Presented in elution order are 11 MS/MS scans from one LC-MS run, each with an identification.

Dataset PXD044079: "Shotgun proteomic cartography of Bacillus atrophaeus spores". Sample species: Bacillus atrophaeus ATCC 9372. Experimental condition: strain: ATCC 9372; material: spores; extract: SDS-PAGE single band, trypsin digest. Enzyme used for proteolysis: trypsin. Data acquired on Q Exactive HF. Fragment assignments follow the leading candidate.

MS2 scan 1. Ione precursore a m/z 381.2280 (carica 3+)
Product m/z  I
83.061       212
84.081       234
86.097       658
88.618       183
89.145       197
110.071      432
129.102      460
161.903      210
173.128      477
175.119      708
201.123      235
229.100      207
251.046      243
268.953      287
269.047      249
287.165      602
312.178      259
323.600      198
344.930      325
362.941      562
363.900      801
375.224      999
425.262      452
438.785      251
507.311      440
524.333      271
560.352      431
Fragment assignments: 86.097 -> imm. L/I, 110.071 -> imm. H, 175.119 -> y1, 312.178 -> y2, 375.224 -> parent-H2O³⁺, 425.262 -> y3, 438.785 -> y7²⁺, 507.311 -> y8²⁺, 524.333 -> y4
Peptide: QHRPVVIHR (almost certain)
Modifications: none
Share of listed intensity explained: 42%
Bonds covered: 6 of 8
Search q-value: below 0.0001
Source protein: Threonine--tRNA ligase (thrS, A0ABM5LZS5)
Protein's organism: Bacillus atrophaeus
Precursor neutral mass: 1140.662 Da

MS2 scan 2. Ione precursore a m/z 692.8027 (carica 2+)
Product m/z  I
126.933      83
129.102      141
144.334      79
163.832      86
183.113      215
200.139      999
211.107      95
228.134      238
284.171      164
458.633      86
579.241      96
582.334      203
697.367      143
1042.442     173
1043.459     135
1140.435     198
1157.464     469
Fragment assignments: 129.102 -> y1-H2O, 200.139 -> a2, 211.107 -> b2-NH3, 228.134 -> b2, 284.171 -> y2, 579.241 -> y10²⁺, 582.334 -> y5, 697.367 -> y6, 1042.442 -> y9, 1140.435 -> y10-NH3, 1157.464 -> y10
Peptide: NLDDDDDALNHK (highly likely)
Modifications: none
Share of listed intensity explained: 81%
Bonds covered: 5 of 11
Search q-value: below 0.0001
Source protein: Stress response protein (BATR1942_11935, A0ABM5LZG3)
Protein's organism: Bacillus atrophaeus
Precursor neutral mass: 1383.591 Da

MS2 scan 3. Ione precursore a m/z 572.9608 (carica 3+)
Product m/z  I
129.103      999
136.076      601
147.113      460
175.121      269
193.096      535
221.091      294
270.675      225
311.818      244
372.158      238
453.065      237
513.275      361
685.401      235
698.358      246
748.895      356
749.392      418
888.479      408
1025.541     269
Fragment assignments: 136.076 -> imm. Y, 175.121 -> y1, 193.096 -> a2, 221.091 -> b2, 513.275 -> y9²⁺, 698.358 -> y13²⁺, 748.895 -> y14²⁺, 749.392 -> y14²⁺+i, 888.479 -> y8, 1025.541 -> y9
Peptide: GYTAEGIHGDLTQAKR (highly likely)
Modifications: none
Share of listed intensity explained: 59%
Bonds covered: 5 of 15
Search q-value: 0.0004
Source protein: DEAD-box ATP-dependent RNA helicase CshA (cshA, A0ABM5M4I0)
Protein's organism: Bacillus atrophaeus
Precursor neutral mass: 1715.861 Da

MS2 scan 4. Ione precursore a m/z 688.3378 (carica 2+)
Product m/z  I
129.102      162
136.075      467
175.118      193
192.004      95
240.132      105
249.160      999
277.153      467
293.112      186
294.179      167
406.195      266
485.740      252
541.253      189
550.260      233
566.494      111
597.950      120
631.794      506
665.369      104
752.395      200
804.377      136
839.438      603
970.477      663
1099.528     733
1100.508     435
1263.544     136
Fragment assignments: 136.075 -> imm. Y, 175.118 -> y1, 249.160 -> a2, 277.153 -> b2, 293.112 -> int YE, 406.195 -> b3, 485.740 -> y8²⁺, 541.253 -> y9-H2O²⁺, 550.260 -> y9²⁺, 631.794 -> y10²⁺, 665.369 -> y5, 752.395 -> y6, 839.438 -> y7, 970.477 -> y8
Peptide: IYEMSSNKTFR (almost certain)
Modifications: none
Share of listed intensity explained: 71%
Bonds covered: 7 of 10
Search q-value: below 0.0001
Source protein: CotJC protein (BATR1942_10415, A0ABM5LYM1)
Protein's organism: Bacillus atrophaeus
Precursor neutral mass: 1374.661 Da

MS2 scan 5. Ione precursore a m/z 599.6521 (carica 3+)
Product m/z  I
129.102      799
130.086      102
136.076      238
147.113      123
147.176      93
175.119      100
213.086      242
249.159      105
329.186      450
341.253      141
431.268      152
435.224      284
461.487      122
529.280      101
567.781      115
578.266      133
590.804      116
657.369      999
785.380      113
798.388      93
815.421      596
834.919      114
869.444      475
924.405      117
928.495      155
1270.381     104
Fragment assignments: 129.102 -> y1-H2O, 130.086 -> y1-NH3, 147.113 -> y1, 213.086 -> int PD, 329.186 -> y5²⁺, 341.253 -> b3, 431.268 -> y3, 435.224 -> y7²⁺, 657.369 -> y5, 785.380 -> y13²⁺, 798.388 -> b7-NH3, 815.421 -> b7, 834.919 -> y14²⁺, 869.444 -> y7, 928.495 -> b8
Peptide: KVLTEEDLPDPEQRK (almost certain)
Modifications: none
Share of listed intensity explained: 78%
Bonds covered: 8 of 14
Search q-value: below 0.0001
Source protein: Germination protease (gpr, A0ABM5LZ34)
Protein's organism: Bacillus atrophaeus
Precursor neutral mass: 1795.934 Da

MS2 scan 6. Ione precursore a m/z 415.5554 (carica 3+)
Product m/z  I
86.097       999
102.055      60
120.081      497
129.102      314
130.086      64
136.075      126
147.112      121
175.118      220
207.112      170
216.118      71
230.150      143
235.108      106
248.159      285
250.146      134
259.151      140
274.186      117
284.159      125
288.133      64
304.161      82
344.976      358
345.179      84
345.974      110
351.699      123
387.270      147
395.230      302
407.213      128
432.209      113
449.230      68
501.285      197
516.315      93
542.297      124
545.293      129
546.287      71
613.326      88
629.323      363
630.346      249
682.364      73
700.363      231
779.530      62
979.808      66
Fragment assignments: 86.097 -> imm. L/I, 120.081 -> imm. F, 129.102 -> y1-H2O, 130.086 -> y1-NH3, 147.112 -> y1, 207.112 -> int SF-CO, 230.150 -> b2, 235.108 -> int SF, 248.159 -> y2, 345.179 -> b3, 395.230 -> y3, 432.209 -> b4, 542.297 -> y4, 545.293 -> b5, 629.323 -> y5, 682.364 -> y6-H2O, 700.363 -> y6
Peptide: TKDSIASFFTK (almost certain)
Modifications: none
Share of listed intensity explained: 59%
Bonds covered: 9 of 10
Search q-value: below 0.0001
Source protein: Monovalent cation/H+ antiporter subunit A (BATR1942_13650, A0ABM5M0G2)
Protein's organism: Bacillus atrophaeus
Precursor neutral mass: 1243.644 Da

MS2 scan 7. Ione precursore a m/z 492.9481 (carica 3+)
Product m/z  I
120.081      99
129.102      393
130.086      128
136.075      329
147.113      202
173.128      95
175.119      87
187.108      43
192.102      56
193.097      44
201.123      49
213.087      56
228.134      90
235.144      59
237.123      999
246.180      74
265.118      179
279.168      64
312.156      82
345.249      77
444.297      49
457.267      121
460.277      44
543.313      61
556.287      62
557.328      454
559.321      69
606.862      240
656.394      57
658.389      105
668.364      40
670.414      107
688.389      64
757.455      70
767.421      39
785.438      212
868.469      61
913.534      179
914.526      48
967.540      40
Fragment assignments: 129.102 -> y1-H2O, 130.086 -> y1-NH3, 136.075 -> imm. Y, 147.113 -> y1, 173.128 -> y3²⁺, 187.108 -> int VS, 201.123 -> int SI, 213.087 -> int PD, 237.123 -> a2, 246.180 -> y2, 265.118 -> b2, 279.168 -> y5²⁺, 312.156 -> int PDV, 345.249 -> y3, 457.267 -> y8²⁺, 460.277 -> y4, 557.328 -> y5, 606.862 -> y11²⁺, 670.414 -> y6, 688.389 -> y12²⁺, 767.421 -> y7-H2O, 785.438 -> y7, 913.534 -> y8
Peptide: TYVSIKDIPDVVK (almost certain)
Modifications: none
Share of listed intensity explained: 79%
Bonds covered: 10 of 12
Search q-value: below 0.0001
Source protein: Peptidoglycan glycosyltransferase (Penicillin-binding proteins 1A and 1B) (BATR1942_09020, A0ABN3ZBA4)
Protein's organism: Bacillus atrophaeus
Precursor neutral mass: 1475.822 Da

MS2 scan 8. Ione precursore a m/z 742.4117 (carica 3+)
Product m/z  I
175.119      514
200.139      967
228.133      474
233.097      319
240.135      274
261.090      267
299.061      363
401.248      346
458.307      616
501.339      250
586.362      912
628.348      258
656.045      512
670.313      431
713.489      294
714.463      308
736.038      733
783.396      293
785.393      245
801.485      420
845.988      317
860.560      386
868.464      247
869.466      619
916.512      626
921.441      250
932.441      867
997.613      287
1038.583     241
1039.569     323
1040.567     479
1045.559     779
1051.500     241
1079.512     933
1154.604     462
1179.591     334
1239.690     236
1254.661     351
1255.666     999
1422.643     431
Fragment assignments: 200.139 -> y2-H2O, 233.097 -> a2, 261.090 -> b2, 501.339 -> y5, 713.489 -> y7, 845.988 -> y15-NH3²⁺, 860.560 -> y8, 997.613 -> y9, 1038.583 -> y18-H2O²⁺
Peptide: MEKEQVLQNQHFLVLGLAK (highly likely)
Modifications: none
Share of listed intensity explained: 18%
Bonds covered: 5 of 18
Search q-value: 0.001
Source protein: UDP-N-acetylmuramoylalanine--D-glutamate ligase (murD, A0ABM5LW72)
Protein's organism: Bacillus atrophaeus
Precursor neutral mass: 2224.213 Da
Another precursor seems to contribute: EGFVRDVEFVEDSKQGIIR/3 at m/z 741.72, with 175.119 -> y1, 458.307 -> y4, 586.362 -> y5, 714.463 -> y6, 932.441 -> b8, 1045.559 -> y9, 1079.512 -> b9, 1422.643 -> b12

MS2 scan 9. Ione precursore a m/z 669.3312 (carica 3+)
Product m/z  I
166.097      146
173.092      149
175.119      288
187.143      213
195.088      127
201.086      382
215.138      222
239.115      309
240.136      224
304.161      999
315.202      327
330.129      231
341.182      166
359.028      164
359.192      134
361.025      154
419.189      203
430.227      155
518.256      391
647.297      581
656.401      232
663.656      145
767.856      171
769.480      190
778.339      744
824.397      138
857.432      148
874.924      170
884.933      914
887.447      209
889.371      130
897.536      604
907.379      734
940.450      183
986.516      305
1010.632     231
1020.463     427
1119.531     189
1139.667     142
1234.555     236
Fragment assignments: 175.119 -> y1, 187.143 -> int IT-CO, 215.138 -> int IT, 240.136 -> b3-H2O, 304.161 -> y2, 341.182 -> b4-H2O, 359.192 -> b4, 419.189 -> y3, 518.256 -> y4, 647.297 -> y5, 663.656 -> parent-NH3³⁺, 767.856 -> y13²⁺, 778.339 -> y6, 824.397 -> y14²⁺, 874.924 -> y15²⁺, 887.447 -> b9, 889.371 -> y7-H2O, 907.379 -> y7, 986.516 -> b10, 1020.463 -> y8, 1119.531 -> y9, 1234.555 -> y10
Peptide: GSITLDGKDVLEMEVDER (almost certain)
Modifications: none
Share of listed intensity explained: 59%
Bonds covered: 13 of 17
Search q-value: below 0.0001
Source protein: YurY (BATR1942_14270, A0ABN3ZCF9)
Protein's organism: Bacillus atrophaeus
Precursor neutral mass: 2004.972 Da

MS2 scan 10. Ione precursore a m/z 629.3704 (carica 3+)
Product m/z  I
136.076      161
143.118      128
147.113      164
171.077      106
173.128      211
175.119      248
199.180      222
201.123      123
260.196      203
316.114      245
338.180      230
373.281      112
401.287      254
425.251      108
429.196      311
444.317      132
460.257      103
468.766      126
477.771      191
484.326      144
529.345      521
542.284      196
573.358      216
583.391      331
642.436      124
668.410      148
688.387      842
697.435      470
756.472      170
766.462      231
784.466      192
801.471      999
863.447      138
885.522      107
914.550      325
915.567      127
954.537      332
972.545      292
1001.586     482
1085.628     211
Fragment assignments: 147.113 -> y1, 173.128 -> int TV-CO, 201.123 -> int TV, 260.196 -> y2, 316.114 -> int DEA, 373.281 -> y3, 429.196 -> int IDEA, 444.317 -> y4, 477.771 -> b9-H2O²⁺, 484.326 -> b4, 573.358 -> y5, 583.391 -> b5, 688.387 -> y6, 697.435 -> b6, 756.472 -> a7, 766.462 -> b7-H2O, 784.466 -> b7, 801.471 -> y7, 885.522 -> b8, 914.550 -> y8, 954.537 -> b9-H2O, 972.545 -> b9, 1001.586 -> y9, 1085.628 -> b10
Peptide: LRLTVNSTSLIDEALLK (almost certain)
Modifications: none
Share of listed intensity explained: 71%
Bonds covered: 13 of 16
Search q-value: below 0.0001
Source protein: PTS system N-acetylglucosamine-specific transporter subunit IICB (BATR1942_01455, A0ABM5LU30)
Protein's organism: Bacillus atrophaeus
Precursor neutral mass: 1885.089 Da

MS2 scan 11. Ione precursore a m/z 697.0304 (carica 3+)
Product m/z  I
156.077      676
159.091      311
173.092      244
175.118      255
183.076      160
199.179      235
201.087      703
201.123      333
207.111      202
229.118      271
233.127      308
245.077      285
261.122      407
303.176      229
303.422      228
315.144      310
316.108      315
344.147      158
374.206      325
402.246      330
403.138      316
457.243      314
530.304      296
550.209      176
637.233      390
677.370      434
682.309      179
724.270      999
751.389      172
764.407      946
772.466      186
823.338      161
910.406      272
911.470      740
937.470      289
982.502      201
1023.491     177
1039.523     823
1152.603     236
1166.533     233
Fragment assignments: 173.092 -> a2, 175.118 -> y1, 183.076 -> b2-H2O, 201.087 -> b2, 233.127 -> int PY-CO, 261.122 -> int PY, 303.176 -> y2, 374.206 -> int PYL, 402.246 -> y3, 530.304 -> y4, 677.370 -> y5, 764.407 -> y6, 911.470 -> y7, 937.470 -> b8, 982.502 -> y8, 1039.523 -> y9, 1152.603 -> y10
Peptide: EAVPYLTYLGAFSFQVQR (almost certain)
Modifications: none
Share of listed intensity explained: 50%
Bonds covered: 11 of 17
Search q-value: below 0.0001
Source protein: Spore peptidoglycan hydrolase (BATR1942_18690, A0ABN3ZFU9)
Protein's organism: Bacillus atrophaeus
Precursor neutral mass: 2088.069 Da
Another precursor seems to contribute: WQYFGIDLDEVSSFSC[+57.0215]H/3 at m/z 697.30, with 156.077 -> y1, 315.144 -> b2, 316.108 -> y2, 403.138 -> y3, 550.209 -> y4, 637.233 -> y5, 724.270 -> y6, 823.338 -> y7, 910.406 -> b7, 1023.491 -> b8